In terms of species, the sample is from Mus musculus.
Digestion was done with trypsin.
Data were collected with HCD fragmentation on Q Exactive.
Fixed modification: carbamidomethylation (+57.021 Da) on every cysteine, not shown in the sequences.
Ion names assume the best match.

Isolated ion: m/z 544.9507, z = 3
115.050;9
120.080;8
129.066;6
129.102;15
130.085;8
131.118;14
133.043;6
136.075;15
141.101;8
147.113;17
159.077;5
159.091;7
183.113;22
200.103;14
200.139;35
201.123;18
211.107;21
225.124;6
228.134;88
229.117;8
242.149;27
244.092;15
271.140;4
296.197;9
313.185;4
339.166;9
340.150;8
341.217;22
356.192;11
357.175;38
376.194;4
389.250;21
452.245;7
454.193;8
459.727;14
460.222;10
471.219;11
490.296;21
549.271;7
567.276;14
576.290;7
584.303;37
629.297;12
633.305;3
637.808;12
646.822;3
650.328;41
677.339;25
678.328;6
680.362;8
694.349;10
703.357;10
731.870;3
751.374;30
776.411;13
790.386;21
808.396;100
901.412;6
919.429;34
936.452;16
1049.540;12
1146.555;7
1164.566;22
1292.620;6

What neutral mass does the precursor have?
Subtract 1.00728 from the m/z and multiply the result by 3: 1631.830 Da.

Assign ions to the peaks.
129.102 → y1-H2O
130.085 → y1-NH3
133.043 → immonium C(cam)
147.113 → y1
159.077 → internal GT
200.139 → a2
201.123 → internal DL-CO
211.107 → b2-NH3
228.134 → b2
229.117 → internal DL
242.149 → internal LQ
244.092 → internal QD
341.217 → b3
356.192 → internal NLQ
357.175 → internal LQD
376.194 → y5 2+
389.250 → y2
452.245 → b4-NH3
459.727 → y7-H2O 2+
460.222 → y7-NH3 2+
471.219 → internal NLQD
490.296 → y3
567.276 → b5-NH3
584.303 → b5
633.305 → y4-NH3
637.808 → y10-H2O 2+
646.822 → y10 2+
650.328 → y4
680.362 → b6-NH3
694.349 → y11-H2O 2+
703.357 → y11 2+
751.374 → y5
790.386 → y6-H2O
808.396 → y6
919.429 → y7-NH3
936.452 → y7
1049.540 → y8
1146.555 → y9-H2O
1164.566 → y9
1292.620 → y10

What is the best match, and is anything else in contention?
INLQDLQGTCTK(+114.04)K
Reliability: 99%
Also possible: none close

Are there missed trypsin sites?
None.

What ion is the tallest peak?
Ion y6 is the peak at m/z 808.396: the last 6 residues (GTCTKK), charge 1+.

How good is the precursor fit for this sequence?
We calculate m/z 544.9506, so the error is +0.1 ppm.